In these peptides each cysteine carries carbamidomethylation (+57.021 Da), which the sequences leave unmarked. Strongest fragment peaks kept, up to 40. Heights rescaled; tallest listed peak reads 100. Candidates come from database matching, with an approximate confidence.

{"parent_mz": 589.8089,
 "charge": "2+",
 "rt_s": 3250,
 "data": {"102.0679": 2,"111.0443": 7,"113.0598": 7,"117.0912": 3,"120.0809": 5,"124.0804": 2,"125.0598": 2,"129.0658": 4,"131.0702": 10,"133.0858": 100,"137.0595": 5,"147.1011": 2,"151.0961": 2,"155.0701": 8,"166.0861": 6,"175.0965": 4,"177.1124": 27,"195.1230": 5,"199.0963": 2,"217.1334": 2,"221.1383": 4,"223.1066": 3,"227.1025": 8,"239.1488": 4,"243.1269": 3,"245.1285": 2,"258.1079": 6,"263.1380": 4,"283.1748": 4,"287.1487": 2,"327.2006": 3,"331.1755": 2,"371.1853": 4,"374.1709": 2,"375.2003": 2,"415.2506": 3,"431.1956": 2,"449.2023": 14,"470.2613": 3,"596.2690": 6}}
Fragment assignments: y1 (166.09); y2 (223.11); y4 (449.20); y5 (596.27); b2 (129.07); b3 (258.11); b5 (470.26); y4-H2O (431.20); imm(F) (120.08)
Leading candidate: GAELVLFPEGF
How sure: 99%
PTMs: none
Elemental formula: C57H83N11O16
Calculated monoisotopic mass: 1177.6019 Da
Error: +1.1 ppm
Measured neutral mass: 1177.603 Da
Cleavage: one end was not made by the enzyme
Order taken from the database: G1-A2, L4-V5, P8-E9

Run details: Origin (species): Arabidopsis thaliana. Conditions of this sample: material: anthers; time: flower stage 12-15; genotype: QQS overexpression (35S:QQS-GFP); extract: anti-GFP immunoprecipitation. The proteins underwent trypsin digestion. The fragmentation method was HCD, and the measurements were made on LTQ.